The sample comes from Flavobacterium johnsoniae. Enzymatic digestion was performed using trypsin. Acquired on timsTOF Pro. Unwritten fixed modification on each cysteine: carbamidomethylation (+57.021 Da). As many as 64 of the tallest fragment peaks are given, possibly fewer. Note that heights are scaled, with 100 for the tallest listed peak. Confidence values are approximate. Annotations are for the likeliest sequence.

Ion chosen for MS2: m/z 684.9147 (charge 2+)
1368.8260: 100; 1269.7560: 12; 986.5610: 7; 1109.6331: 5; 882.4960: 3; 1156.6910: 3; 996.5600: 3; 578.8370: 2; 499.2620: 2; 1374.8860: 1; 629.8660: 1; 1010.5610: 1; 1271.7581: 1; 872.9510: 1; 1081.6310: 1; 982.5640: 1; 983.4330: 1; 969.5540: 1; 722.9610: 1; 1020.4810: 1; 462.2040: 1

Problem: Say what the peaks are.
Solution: 1368.8260 is prec | 1269.7560 is y12 | 986.5610 is y9 | 1109.6331 is b11 | 882.4960 is b8 | 1156.6910 is y11 | 996.5600 is b10 | 578.8370 is y11++ | 1081.6310 is y10-H2O | 969.5540 is y9-NH3

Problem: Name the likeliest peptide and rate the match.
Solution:
1. VIGIIDRDGGLIK, 99%

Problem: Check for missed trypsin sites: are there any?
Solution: Cleavage did not occur after R7; the total is 1.